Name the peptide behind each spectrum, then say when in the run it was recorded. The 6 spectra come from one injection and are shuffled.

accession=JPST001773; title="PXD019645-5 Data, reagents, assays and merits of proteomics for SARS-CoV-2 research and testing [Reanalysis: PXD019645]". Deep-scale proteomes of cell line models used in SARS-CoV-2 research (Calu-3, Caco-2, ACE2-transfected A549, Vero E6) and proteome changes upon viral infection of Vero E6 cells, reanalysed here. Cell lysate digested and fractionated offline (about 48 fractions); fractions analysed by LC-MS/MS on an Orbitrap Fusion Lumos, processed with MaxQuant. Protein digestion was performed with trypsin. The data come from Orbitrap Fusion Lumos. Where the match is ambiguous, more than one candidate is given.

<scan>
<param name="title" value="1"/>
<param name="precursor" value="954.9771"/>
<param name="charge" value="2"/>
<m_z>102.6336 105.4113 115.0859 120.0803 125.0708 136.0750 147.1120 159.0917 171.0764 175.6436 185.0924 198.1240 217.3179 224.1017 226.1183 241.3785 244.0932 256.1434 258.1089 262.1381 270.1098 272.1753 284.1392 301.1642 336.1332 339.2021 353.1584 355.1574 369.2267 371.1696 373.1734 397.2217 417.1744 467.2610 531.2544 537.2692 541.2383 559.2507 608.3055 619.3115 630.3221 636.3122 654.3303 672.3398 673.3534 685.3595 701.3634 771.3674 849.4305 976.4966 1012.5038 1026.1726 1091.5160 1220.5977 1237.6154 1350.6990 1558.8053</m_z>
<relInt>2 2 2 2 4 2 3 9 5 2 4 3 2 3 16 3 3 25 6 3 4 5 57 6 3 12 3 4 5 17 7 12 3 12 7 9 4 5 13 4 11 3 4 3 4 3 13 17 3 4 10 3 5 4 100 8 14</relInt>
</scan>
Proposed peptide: STSPWIPQLQYAFQDK
Est. probability: 99%
Interpreted peaks: y1 +K (147.1120); y2 +D (262.1381); y4 +FQ (537.2692); y5 +A (608.3055); y6 +Y (771.3674); y8 +LQ (1012.5038); y10 +PQ (1237.6154); y10^2 (619.3115); y11 +I (1350.6990); b4 (373.1734); b5 +W (559.2507); b6 +I (672.3398); y10-NH3 (1220.5977); b2-H2O (171.0764); b3-H2O (258.1089); b4-H2O (355.1574); b5-H2O (541.2383); b6-H2O (654.3303); a5 (531.2544); SP internal (185.0924); PQ-CO internal (198.1240); PQ internal (226.1183); QD internal (244.0932); PW-CO internal (256.1434); PW internal (284.1392); IPQ internal (339.2021); SPW-H2O internal (353.1584); SPW internal (371.1696); PWI internal (397.2217); PQLQ internal (467.2610); PQLQY internal (630.3221); PQLQYA internal (701.3634); immonium F (120.0803); immonium Y (136.0750); immonium W (159.0917)
Recorded at 14.7 min

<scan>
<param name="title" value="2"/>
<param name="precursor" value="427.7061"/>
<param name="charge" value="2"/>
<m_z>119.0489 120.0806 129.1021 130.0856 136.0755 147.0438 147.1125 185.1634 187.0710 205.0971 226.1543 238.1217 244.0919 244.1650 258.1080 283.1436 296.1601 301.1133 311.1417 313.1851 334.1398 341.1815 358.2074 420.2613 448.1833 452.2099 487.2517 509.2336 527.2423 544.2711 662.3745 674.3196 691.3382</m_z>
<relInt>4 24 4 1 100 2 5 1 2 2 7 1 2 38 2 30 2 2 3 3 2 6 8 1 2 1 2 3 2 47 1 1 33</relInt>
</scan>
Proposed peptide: YFGENPK
Est. probability: 99%
Interpreted peaks: y1 +K (147.1125); y2 +P (244.1650); y3 +N (358.2074); y4 +E (487.2517); y5 +G (544.2711); y6 +F (691.3382); b2 +YF (311.1417); y1-H2O (129.1021); y1-NH3 (130.0856); y2-H2O (226.1543); y3-NH3 (341.1815); y5-NH3 (527.2423); y6-NH3 (674.3196); a2 (283.1436); GE internal (187.0710); FG internal (205.0971); EN internal (244.0919); GEN internal (301.1133); FGE internal (334.1398); FGEN internal (448.1833); immonium F (120.0806); immonium Y (136.0755)
Recorded at 4.8 min

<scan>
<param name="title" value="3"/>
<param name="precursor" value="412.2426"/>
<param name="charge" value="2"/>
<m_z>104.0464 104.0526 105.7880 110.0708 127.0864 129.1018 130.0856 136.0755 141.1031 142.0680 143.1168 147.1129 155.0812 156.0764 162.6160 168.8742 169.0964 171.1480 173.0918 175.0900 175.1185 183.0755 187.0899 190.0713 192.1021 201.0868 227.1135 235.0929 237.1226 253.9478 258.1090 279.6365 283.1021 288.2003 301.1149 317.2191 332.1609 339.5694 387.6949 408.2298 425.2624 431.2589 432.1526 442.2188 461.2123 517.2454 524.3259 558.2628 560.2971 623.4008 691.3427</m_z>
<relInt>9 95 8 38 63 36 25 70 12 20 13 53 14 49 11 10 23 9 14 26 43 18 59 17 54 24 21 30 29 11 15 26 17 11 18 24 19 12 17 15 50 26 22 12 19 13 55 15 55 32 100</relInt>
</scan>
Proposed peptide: EAVVHLR
Est. probability: 98%
Interpreted peaks: y1 +R (175.1185); y2 +L (288.2003); y3 +H (425.2624); y4 +V (524.3259); y5 +V (623.4008); b2 +EA (201.0868); y3-NH3 (408.2298); b2-H2O (183.0755); a2 (173.0918); immonium H (110.0708)
Recorded at 4.5 min

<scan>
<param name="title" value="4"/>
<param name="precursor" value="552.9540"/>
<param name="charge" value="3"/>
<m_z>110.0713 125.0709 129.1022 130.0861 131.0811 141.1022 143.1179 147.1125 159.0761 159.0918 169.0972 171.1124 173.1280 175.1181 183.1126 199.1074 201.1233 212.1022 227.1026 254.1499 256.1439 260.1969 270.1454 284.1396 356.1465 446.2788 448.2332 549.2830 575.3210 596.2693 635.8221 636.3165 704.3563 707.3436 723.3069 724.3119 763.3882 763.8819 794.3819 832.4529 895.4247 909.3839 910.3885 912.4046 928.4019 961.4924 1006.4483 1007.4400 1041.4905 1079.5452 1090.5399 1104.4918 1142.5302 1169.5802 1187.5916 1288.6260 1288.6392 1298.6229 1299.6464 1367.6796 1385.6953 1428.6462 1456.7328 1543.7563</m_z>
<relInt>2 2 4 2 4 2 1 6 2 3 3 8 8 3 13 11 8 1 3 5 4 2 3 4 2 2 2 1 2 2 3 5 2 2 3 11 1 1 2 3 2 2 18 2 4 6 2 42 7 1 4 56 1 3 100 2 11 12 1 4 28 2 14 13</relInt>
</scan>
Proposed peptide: ISAPTPEEKEEWIK
Est. probability: 99%
Interpreted peaks: y1 +K (147.1125); y2 +I (260.1969); y3 +W (446.2788); y4 +E (575.3210); y5 +E (704.3563); y6 +K (832.4529); y7 +E (961.4924); y8 +E (1090.5399); y9 +P (1187.5916); y10 +T (1288.6392); y11 +P (1385.6953); y12 +A (1456.7328); y13 +S (1543.7563); b2 +IS (201.1233); y1-H2O (129.1022); y1-NH3 (130.0861); y9-H2O (1169.5802); y10-H2O^2 (635.8221); y10-NH3^2 (636.3165); y11-H2O (1367.6796); y13-H2O^2 (763.3882); y13-NH3^2 (763.8819); b2-H2O (183.1126); b3-H2O (254.1499); a2 (173.1280); SA-CO internal (131.0811); AP-CO internal (141.1022); SA internal (159.0761); AP internal (169.0972); PT-CO internal (171.1124); PT internal (199.1074); PE internal (227.1026); APT internal (270.1454); PEE internal (356.1465); immonium W (159.0918)
Recorded at 8.2 min

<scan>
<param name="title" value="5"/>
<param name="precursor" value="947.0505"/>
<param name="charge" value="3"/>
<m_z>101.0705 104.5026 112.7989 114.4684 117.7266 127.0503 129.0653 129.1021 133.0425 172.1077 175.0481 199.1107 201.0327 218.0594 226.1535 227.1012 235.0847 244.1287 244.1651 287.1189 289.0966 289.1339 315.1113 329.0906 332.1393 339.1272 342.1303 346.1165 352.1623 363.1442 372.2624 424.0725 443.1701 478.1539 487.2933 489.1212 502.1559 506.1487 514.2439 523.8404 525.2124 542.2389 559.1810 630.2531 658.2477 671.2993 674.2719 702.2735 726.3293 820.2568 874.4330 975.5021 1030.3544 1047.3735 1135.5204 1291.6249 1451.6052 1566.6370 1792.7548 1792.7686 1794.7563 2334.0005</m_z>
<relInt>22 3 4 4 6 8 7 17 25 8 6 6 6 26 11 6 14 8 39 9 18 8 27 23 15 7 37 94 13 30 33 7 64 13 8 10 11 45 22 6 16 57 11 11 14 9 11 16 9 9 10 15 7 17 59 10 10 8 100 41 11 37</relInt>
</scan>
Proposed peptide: C[+57.0215]GQC[+57.0215]PGC[+57.0215]QVPEDC[+57.0215]GVC[+57.0215]TNC[+57.0215]LDKPK
Est. probability: 99%
Interpreted peaks: y2 +PK (244.1651); y3 +K (372.2624); y4 +D (487.2933); y7 +NC[+57.0215]L (874.4330); y8 +T (975.5021); y9 +C[+57.0215] (1135.5204); y11 +GV (1291.6249); y12^2 +C[+57.0215] (726.3293); y15 +PED (1792.7686); y20 (2334.0005); b2 +C[+57.0215]G (218.0594); b3 +Q (346.1165); b4 +C[+57.0215] (506.1487); b7 +PGC[+57.0215] (820.2568); b9 +QV (1047.3735); y1-H2O (129.1021); y2-H2O (226.1535); b3-NH3 (329.0906); b4-NH3 (489.1212); b9-NH3 (1030.3544); a1 (133.0425); a4 (478.1539); PE internal (227.1012); DK internal (244.1287); QC[+57.0215] internal (289.0966); C[+57.0215]PG internal (315.1113); PED internal (342.1303); GQC[+57.0215]P internal (443.1701); PGC[+57.0215]QV internal (542.2389); PEDC[+57.0215]G internal (559.1810); PEDC[+57.0215]GV internal (658.2477); immonium Q (101.0705)
Recorded at 7.0 min

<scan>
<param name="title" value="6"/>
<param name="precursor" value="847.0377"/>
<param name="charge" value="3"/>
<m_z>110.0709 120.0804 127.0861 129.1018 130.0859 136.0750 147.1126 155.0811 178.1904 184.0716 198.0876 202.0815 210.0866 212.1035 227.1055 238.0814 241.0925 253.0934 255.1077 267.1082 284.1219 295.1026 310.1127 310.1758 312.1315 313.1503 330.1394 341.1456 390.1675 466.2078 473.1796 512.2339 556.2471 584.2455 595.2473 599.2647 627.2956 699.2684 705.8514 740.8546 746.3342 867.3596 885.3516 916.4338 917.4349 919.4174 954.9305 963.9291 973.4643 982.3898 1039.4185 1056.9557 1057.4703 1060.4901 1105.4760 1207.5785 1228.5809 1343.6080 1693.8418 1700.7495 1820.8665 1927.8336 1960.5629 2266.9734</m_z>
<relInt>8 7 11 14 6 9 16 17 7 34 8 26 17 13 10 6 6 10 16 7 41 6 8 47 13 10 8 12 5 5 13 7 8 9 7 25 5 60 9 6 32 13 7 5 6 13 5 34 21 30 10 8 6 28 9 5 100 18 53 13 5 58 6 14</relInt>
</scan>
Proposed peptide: GGSAGPGEPEYGHDPASGGIFSSDYK
Est. probability: 99%
Interpreted peaks: y1 +K (147.1126); y2 +Y (310.1758); y4 +SD (512.2339); y5 +S (599.2647); y6 +F (746.3342); y8 +GI (916.4338); y9 +G (973.4643); y10 +S (1060.4901); y12 +PA (1228.5809); y13 +D (1343.6080); y16 +YGH (1700.7495); y18^2 +PE (963.9291); y20^2 +GE (1056.9557); y21^2 +P (1105.4760); y22 +G (2266.9734); b3 +GGS (202.0815); b5 +AG (330.1394); y1-H2O (129.1018); y1-NH3 (130.0859); y18-H2O^2 (954.9305); b3-H2O (184.0716); b4-H2O (255.1077); b5-H2O (312.1315); b7-H2O (466.2078); b8-H2O (595.2473); GP-CO internal (127.0861); GP internal (155.0811); GPG internal (212.1035); HD internal (253.0934); PGE internal (284.1219); GHD internal (310.1127); SAGP internal (313.1503); GPGE internal (341.1456); PEY internal (390.1675); YGHD internal (473.1796); PEYGH internal (584.2455); PEYGHD internal (699.2684); immonium H (110.0709); immonium F (120.0804); immonium Y (136.0750); y8 13C (917.4349)
Recorded at 9.1 min